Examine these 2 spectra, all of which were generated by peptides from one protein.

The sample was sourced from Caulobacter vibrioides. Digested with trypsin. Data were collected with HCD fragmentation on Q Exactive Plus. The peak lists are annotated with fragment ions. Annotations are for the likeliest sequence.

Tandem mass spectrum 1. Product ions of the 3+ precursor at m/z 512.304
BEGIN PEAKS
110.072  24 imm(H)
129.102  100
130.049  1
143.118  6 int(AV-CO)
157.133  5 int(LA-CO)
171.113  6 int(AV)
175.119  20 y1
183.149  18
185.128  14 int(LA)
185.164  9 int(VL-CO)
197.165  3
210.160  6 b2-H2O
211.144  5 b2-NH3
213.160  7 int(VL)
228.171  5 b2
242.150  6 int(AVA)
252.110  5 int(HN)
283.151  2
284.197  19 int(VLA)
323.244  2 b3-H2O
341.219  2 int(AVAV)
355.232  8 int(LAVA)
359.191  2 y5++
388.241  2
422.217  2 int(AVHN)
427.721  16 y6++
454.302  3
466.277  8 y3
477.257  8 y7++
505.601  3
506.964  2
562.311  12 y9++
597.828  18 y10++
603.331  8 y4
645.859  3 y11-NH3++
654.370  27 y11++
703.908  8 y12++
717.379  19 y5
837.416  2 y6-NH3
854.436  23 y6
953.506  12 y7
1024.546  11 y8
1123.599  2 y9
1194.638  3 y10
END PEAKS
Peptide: KVLAVAVHNHYKR (secure)

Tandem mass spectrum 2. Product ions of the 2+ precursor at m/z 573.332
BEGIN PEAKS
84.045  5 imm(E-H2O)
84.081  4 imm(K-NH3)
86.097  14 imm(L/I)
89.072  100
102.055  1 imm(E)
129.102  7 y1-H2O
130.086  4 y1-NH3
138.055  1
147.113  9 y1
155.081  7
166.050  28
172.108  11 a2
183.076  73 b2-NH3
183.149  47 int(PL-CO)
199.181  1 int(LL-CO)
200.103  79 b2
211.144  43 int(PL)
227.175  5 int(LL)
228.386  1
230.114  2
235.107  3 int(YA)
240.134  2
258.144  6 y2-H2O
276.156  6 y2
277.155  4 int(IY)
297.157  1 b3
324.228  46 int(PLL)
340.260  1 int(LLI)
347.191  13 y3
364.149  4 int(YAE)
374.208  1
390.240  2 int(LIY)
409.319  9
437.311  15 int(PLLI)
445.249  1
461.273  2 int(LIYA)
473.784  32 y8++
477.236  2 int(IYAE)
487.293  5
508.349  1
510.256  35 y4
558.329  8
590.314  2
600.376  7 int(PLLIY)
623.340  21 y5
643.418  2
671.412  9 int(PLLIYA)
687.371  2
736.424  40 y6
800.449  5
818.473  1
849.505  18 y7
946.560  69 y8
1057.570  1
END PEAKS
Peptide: AQPLLIYAEK (secure)

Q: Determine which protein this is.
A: ATP-dependent Clp protease ATP-binding subunit ClpX (clpX, B8GX14).

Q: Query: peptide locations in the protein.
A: KVLAVAVHNHYKR (85-97), AQPLLIYAEK (404-413).

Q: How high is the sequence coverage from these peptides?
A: Covered residues: 23/420 (5%).